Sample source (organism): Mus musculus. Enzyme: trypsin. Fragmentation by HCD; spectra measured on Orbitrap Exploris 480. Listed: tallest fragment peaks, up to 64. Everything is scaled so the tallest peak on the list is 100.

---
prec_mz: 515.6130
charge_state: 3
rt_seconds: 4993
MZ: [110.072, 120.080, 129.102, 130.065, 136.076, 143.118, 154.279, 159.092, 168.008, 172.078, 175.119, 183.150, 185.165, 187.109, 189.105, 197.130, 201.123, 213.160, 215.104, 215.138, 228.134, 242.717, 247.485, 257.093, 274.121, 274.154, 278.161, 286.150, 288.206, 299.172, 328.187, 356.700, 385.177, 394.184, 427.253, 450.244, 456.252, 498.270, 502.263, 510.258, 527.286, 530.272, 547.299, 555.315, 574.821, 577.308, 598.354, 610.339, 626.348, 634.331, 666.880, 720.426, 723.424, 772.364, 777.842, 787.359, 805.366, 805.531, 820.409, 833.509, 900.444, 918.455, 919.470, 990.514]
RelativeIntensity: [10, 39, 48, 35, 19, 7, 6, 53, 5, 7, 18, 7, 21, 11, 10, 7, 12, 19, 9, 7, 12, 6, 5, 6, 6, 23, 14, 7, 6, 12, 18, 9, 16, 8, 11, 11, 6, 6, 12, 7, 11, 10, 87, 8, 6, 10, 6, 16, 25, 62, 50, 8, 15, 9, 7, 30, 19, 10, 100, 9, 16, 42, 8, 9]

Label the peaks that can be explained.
[(175.119, "y1 +R"), (450.244, "y3 +FQ"), (547.299, "y4 +P"), (274.154, "y4(2+)"), (634.331, "y5 +S"), (820.409, "y6 +W"), (919.470, "y7 +V"), (990.514, "y8 +A"), (215.104, "b2 +VD"), (328.187, "b3 +I"), (427.253, "b4 +V"), (555.315, "b5 +Q"), (626.348, "b6 +A"), (286.150, "y2-17"), (530.272, "y4-17"), (187.109, "a2"), (598.354, "a6"), (185.165, "int IV-28"), (213.160, "int IV"), (228.134, "int VQ"), (274.121, "int WS"), (299.172, "int VQA"), (120.080, "Imm-F"), (159.092, "Imm-W")]

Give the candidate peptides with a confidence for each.
VDIVQAVWSPFQR, probability 99%

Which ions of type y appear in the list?
y1, y3, y4, y5, y6, y7 and y8.

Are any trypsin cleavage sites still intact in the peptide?
There are none.